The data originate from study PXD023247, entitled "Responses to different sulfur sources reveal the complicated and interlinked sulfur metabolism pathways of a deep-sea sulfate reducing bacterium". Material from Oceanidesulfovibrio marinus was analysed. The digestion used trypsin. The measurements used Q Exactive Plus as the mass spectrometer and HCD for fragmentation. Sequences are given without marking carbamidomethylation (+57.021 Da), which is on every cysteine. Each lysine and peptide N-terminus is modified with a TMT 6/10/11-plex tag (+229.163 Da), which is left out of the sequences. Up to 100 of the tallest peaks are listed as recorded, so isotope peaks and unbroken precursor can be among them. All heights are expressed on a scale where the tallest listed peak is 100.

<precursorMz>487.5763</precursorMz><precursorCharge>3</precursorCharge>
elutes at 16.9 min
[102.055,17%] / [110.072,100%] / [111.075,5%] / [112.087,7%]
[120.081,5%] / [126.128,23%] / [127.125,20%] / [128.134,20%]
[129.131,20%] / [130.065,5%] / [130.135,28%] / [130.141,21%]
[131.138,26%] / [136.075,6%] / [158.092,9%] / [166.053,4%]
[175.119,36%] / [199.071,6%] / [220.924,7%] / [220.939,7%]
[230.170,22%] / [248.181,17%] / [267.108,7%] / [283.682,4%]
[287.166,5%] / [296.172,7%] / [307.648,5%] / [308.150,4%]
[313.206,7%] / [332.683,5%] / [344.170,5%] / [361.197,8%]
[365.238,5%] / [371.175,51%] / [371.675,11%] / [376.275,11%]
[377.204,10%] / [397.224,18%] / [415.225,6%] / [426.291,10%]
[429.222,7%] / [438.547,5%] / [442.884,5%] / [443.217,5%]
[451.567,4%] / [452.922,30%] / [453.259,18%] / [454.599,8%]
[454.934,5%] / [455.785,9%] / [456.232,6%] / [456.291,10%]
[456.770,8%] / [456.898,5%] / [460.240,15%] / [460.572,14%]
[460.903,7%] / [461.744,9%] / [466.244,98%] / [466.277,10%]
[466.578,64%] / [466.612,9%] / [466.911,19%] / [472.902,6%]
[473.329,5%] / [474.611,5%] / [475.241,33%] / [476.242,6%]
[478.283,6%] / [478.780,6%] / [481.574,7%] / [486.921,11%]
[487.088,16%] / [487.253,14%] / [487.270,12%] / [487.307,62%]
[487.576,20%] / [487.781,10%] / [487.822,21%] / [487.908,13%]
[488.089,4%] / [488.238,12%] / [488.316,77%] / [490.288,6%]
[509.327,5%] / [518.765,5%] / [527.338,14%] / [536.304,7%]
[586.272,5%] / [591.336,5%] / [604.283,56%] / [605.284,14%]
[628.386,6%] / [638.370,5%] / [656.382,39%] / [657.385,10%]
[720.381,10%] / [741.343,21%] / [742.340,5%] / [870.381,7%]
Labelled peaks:
y1 +R 175.119
y2 +W 361.197
y3 +N 475.241
y4 +E 604.283
y5 +H 741.343
y5^2 371.175
y6 +E 870.381
b1 +M[+15.9949] 377.204
b2 +L 490.288
b3 +T 591.336
b4 +E 720.381
b5^2 +H 429.222
y1-NH3 158.092
y2-NH3 344.170
y4-H2O 586.272
b2-CH4SO 426.291
b3-CH4SO 527.338
b4-CH4SO 656.382
prec-CH4SO^3 466.244
prec-H2O^3 481.574
prec^3 487.576
imm. E 102.055
imm. H 110.072
imm. R-NH3 112.087
tag ion 230.170
reporter 126.128
reporter 127.125
reporter 128.134
reporter 129.131
reporter 130.135
reporter 130.141
reporter 131.138
imm. H+i 111.075
y5^2+i 371.675
prec-CH4SO^3+i 466.578
prec-CH4SO^3+2i 466.911
y3+i 476.242
prec^3+i 487.908
prec^3+2i 488.238
y4+i 605.284
b4-CH4SO+i 657.385
y5+i 742.340
Suggested sequence: M[+15.9949]LTEHENWR
Conf.: 0.99
Calculated mass: 1459.7081 Da | Intensity explained: 60% | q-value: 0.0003 | Protein match: Restriction endonuclease subunit R (E8L03_10900, A0ABX6NGR6) | Location: 270-278 | Neutral mass: 1459.707 Da | Peptide ends: one end was not made by the enzyme